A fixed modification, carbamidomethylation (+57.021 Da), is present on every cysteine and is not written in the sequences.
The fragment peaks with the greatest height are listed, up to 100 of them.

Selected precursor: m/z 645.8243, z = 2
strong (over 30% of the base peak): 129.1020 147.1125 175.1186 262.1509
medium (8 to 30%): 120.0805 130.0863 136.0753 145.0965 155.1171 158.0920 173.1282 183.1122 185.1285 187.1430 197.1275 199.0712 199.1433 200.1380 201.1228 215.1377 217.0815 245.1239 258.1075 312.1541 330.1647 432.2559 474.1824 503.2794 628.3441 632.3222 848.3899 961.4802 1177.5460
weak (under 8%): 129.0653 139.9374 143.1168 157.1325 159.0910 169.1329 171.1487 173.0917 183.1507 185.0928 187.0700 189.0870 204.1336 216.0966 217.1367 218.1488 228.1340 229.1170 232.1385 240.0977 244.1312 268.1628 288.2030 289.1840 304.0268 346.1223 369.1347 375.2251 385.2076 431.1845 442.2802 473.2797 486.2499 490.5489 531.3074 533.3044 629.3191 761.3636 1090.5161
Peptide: ISELSEEQIDK, probability 99%
Mods: none
Precursor error: -0.8 ppm
Intensity explained: 35%
Backbone bonds with an ion: 9 of 10
Protein's organism: Proteus mirabilis
Ions assigned: 129.1020 (y1-H2O); 130.0863 (y1-NH3); 147.1125 (y1); 173.1282 (a2); 183.1122 (b2-H2O); 201.1228 (b2); 244.1312 (y2-H2O); 312.1541 (b3-H2O); 330.1647 (b3); 346.1223 (internal SEE); 375.2251 (y3); 474.1824 (internal SEEQ); 486.2499 (y4-NH3); 503.2794 (y4); 632.3222 (y5); 761.3636 (y6); 848.3899 (y7); 961.4802 (y8); 1090.5161 (y9); 1177.5460 (y10)

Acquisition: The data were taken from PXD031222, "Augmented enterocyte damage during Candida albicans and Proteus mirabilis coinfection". Organisms in this study: Candida albicans and Proteus mirabilis HI4320. The sample: strain: HI4320; medium: KBM cell culture medium; treatment: none (unconditioned medium); time: 5 h. The proteins were cleaved with trypsin. Instrument for these spectra: Q Exactive HF.